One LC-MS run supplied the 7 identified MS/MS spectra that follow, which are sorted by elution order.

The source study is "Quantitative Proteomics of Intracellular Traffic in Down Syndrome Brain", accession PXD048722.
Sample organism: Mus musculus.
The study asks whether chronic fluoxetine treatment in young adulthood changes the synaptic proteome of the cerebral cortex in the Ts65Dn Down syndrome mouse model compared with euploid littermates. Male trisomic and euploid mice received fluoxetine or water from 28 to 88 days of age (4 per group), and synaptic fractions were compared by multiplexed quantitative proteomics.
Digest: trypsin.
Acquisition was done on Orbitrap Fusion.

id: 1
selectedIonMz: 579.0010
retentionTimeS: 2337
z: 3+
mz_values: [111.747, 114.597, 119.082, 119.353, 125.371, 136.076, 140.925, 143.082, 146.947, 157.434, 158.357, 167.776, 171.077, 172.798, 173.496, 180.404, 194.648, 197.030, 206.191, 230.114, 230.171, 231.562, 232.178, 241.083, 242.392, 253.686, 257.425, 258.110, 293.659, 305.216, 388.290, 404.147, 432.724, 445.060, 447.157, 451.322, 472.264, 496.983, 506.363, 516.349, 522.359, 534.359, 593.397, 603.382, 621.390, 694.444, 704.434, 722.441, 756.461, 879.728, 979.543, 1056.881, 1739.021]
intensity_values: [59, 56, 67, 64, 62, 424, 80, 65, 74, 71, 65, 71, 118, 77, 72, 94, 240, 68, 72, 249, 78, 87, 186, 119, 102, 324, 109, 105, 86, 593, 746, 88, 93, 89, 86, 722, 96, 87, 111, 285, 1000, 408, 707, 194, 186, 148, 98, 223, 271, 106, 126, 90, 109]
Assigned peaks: y(1) +K(tmtpro) at 451.322, y(2) +A at 522.359, y(3) +A at 593.397, y(4) +Y at 756.461, b(2) +K(tmtpro)T at 534.359, b(3) +S at 621.390, b(4) +T at 722.441, b(6) +QE at 979.543, b(2)-H2O at 516.349, b(3)-H2O at 603.382, b(4)-H2O at 704.434, a(2) at 506.363, a(4) at 694.444, int. AA at 143.082, int. TQ at 230.114, int. QE at 258.110, imm. Y at 136.076, tag ion at 305.216
Best candidate: K(tmtpro)TSTQEYAAK(tmtpro) - very high, 98%
From protein: Calcium/calmodulin-dependent protein kinase type II subunit gamma (Camk2g, Q923T9) | Order not fixed by the main ion series: K1-T2, Q5-E6

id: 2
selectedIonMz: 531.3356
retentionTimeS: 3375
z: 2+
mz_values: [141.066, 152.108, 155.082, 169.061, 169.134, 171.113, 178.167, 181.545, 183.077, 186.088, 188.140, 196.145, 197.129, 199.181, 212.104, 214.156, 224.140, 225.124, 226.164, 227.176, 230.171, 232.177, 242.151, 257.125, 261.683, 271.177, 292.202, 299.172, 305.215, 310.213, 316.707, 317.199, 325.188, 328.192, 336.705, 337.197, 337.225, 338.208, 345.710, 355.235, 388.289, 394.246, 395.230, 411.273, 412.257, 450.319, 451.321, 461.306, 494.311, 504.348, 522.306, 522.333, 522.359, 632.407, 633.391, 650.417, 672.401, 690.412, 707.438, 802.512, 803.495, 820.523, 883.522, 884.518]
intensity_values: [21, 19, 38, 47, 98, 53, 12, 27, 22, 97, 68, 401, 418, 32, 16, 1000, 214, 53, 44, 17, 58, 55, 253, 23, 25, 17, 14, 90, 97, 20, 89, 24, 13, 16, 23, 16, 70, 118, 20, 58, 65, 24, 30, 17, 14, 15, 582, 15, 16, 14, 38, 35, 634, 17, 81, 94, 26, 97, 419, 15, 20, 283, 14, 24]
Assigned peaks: y(1) +K(tmtpro) at 451.321, y(2) +A at 522.359, y(3) +Q at 650.417, y(4) +G at 707.438, y(5) +L at 820.523, b(2) +QI at 242.151, b(3) +L at 355.235, b(4) +G at 412.257, y(2)-H2O at 504.348, y(3)-H2O at 632.407, y(3)-NH3 at 633.391, y(4)-NH3 at 690.412, y(4)-NH3²⁺ at 345.710, y(5)-NH3 at 803.495, b(2)-H2O at 224.140, b(2)-NH3 at 225.124, b(3)-H2O at 337.225, b(3)-NH3 at 338.208, b(4)-H2O at 394.246, b(4)-NH3 at 395.230, b(5)-H2O at 522.306, a(2) at 214.156, parent-H2O²⁺ at 522.333, int. LG at 171.113, int. GQ at 186.088, int. IL-CO at 199.181, int. IL at 227.176, int. GQA at 257.125, int. LGQ at 299.172, tag ion at 305.215
Best candidate: QILGQAK(tmtpro) - very high, 99%
From protein: Cytochrome c oxidase subunit NDUFA4 (Ndufa4, Q62425) | Order not fixed by the main ion series: Q1-I2

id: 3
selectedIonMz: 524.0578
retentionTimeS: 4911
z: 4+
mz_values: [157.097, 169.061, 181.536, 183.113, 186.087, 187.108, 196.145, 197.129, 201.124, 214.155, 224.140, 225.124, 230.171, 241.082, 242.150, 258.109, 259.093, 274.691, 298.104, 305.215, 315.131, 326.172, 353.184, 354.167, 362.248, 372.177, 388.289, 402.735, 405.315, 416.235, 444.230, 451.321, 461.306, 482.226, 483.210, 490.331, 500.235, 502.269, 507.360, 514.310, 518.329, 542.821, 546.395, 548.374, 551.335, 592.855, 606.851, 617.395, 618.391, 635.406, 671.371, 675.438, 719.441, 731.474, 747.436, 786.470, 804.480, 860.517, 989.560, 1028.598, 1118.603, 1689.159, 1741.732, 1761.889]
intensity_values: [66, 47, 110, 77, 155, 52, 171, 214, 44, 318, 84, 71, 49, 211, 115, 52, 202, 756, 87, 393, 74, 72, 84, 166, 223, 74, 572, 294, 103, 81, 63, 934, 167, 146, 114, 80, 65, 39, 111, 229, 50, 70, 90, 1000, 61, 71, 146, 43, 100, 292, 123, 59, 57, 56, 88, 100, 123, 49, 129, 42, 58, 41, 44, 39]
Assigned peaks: y(1) +K(tmtpro) at 451.321, y(2) +P at 548.374, y(2)²⁺ at 274.691, y(3) +S at 635.406, b(2) +QI at 242.150, b(4) +EE at 500.235, y(3)-H2O at 617.395, b(2)-H2O at 224.140, b(2)-NH3 at 225.124, b(3)-H2O at 353.184, b(3)-NH3 at 354.167, b(4)-H2O at 482.226, b(4)-NH3 at 483.210, b(6)-NH3 at 1028.598, b(6)-H2O²⁺ at 514.310, b(7)-H2O²⁺ at 542.821, b(8)-H2O²⁺ at 606.851, b(9)-H2O²⁺ at 671.371, a(2) at 214.155, int. GQ at 186.087, int. VS at 187.108, int. EE-H2O at 241.082, int. QE at 258.109, int. EE at 259.093, int. GQE at 315.131, int. IEE at 372.177, int. K(tmtpro)G at 490.331, int. LK(tmtpro) at 546.395, int. K(tmtpro)GQ at 618.391, int. ELK(tmtpro) at 675.438, int. LK(tmtpro)GQ at 731.474, int. K(tmtpro)GQE at 747.436, int. EELK(tmtpro) at 804.480, tag ion at 305.215
Best candidate: QIEELK(tmtpro)GQEVSPK(tmtpro) - high, 90%
From protein: Ubiquitin carboxyl-terminal hydrolase isozyme L1 (Uchl1, Q9R0P9) | Order not fixed by the main ion series: Q1-I2, L5-V10

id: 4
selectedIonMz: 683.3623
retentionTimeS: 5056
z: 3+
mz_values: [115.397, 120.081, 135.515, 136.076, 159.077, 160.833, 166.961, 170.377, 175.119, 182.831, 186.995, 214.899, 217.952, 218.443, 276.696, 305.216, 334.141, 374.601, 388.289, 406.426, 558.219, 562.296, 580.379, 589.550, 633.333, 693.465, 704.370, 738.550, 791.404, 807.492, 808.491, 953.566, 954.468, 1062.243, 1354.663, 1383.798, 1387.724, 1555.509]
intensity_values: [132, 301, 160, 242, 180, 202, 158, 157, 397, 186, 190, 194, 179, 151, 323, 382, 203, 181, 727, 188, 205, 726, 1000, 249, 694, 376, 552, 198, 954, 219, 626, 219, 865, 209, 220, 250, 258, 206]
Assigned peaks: y(1) +R at 175.119, y(6) at 562.296, y(7) +A at 633.333, y(8) +A at 704.370, y(9) +S at 791.404, y(10) +Y at 954.468, b(2) +K(tmtpro)F at 580.379, b(3) +L at 693.465, b(4) +D at 808.491, int. AS at 159.077, imm. F at 120.081, imm. Y at 136.076, tag ion at 305.216
Best candidate: K(tmtpro)FLDASQYSAAGGSSVR - very high, 98%
From protein: Exocyst complex component 4 (Exoc4, O35382) | Order not fixed by the main ion series: K1-F2, A5-Q7, G12-V16

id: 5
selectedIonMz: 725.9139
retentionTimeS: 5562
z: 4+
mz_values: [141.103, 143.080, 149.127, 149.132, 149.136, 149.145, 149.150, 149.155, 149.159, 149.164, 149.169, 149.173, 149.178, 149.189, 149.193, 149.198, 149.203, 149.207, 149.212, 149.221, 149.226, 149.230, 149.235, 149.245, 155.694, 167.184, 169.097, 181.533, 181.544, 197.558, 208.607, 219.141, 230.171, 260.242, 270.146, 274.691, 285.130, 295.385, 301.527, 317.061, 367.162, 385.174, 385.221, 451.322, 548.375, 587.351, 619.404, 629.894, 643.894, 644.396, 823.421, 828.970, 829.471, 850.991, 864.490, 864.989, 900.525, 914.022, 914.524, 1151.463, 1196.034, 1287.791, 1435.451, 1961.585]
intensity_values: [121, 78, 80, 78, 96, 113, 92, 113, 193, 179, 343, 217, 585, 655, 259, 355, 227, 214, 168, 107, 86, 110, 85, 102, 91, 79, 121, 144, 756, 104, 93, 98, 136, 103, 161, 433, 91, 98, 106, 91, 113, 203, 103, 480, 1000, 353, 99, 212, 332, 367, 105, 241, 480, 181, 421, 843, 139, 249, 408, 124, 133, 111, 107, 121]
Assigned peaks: y(1) +K(tmtpro) at 451.322, y(2) +P at 548.375, y(2)²⁺ at 274.691, b(3) +RVE at 385.221, b(8)²⁺ at 587.351, b(9)²⁺ +I at 643.894, b(13)²⁺ at 828.970, b(14)²⁺ +A at 864.490, b(15)²⁺ +V at 914.022, int. TPA at 270.146, int. PATD at 385.174, b(9)²⁺ isotope at 644.396, b(13)²⁺ isotope at 829.471, b(14)²⁺ isotope at 864.989, b(15)²⁺ isotope at 914.524
Best candidate: RVETPASK(tmtpro)IPEGSAVPATDAAPK(tmtpro) - high, 90%
From protein: Septin-9 (Septin9, Q80UG5) | Order not fixed by the main ion series: R1-E3, T4-K8, P10-S13, P16-A21

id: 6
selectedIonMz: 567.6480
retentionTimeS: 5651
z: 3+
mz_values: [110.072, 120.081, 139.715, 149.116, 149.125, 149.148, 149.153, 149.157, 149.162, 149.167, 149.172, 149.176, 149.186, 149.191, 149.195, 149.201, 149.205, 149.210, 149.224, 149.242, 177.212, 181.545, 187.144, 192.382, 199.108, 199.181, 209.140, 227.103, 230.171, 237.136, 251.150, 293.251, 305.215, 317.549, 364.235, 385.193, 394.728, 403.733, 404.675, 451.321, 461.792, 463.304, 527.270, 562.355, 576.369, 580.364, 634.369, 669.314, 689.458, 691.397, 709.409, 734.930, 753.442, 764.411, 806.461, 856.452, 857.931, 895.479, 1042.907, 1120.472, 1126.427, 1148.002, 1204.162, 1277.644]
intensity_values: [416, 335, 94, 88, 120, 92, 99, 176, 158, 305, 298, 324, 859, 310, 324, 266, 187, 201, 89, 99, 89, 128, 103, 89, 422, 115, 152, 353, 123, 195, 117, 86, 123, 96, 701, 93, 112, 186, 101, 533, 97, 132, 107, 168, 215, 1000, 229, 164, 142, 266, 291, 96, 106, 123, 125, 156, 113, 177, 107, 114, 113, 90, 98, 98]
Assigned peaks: y(1) +K(tmtpro) at 451.321, y(2) +E at 580.364, y(3) +E at 709.409, y(4) +P at 806.461, y(4)²⁺ at 403.733, b(3) +ILH at 364.235, b(4) +V at 463.304, b(6) +NG at 634.369, b(8) +FN at 895.479, y(2)-H2O at 562.355, y(3)-H2O at 691.397, y(4)-H2O²⁺ at 394.728, b(7)-NH3 at 764.411, a(2) at 199.181, imm. H at 110.072, imm. F at 120.081, tag ion at 305.215
Best candidate: ILHVNGFNPEEK(tmtpro) - very high, 99%
From protein: Guanine nucleotide-binding protein G(olf) subunit alpha (Gnal, Q8CGK7) | Order not fixed by the main ion series: I1-H3, N5-G6, F7-N8

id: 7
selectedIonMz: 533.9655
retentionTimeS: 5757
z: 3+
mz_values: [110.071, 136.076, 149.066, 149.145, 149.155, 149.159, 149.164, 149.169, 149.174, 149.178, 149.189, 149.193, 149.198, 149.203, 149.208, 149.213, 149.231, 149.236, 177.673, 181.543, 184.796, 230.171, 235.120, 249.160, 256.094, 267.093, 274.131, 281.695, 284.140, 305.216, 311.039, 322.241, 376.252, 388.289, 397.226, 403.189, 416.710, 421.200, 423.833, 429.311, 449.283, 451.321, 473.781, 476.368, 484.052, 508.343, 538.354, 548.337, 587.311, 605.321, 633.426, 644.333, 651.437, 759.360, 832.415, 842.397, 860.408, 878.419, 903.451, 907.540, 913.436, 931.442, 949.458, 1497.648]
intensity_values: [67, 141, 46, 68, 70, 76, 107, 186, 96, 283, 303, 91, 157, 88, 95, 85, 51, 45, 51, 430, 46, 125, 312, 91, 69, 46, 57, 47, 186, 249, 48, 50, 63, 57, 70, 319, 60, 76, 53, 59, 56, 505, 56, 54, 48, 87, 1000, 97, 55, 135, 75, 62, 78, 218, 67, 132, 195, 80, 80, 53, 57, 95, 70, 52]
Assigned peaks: y(1) +K(tmtpro) at 451.321, y(2) +S at 538.354, y(3) +L at 651.437, b(2) +HP at 235.120, b(3) +W at 421.200, b(5) +IA at 605.321, b(8) +GDT at 878.419, b(9) +A at 949.458, y(3)-H2O at 633.426, b(3)-H2O at 403.189, b(5)-H2O at 587.311, b(6)-H2O at 644.333, b(7)-H2O at 759.360, b(8)-H2O at 860.408, b(9)-H2O at 931.442, int. PW at 284.140, int. PWI at 397.226, imm. H at 110.071, tag ion at 305.216
Best candidate: HPWIAGDTALSK(tmtpro) - very high, 99%
From protein: Calcium/calmodulin-dependent protein kinase type 1D (Camk1d, Q8BW96) | Order not fixed by the main ion series: H1-P2, I4-A5, G6-T8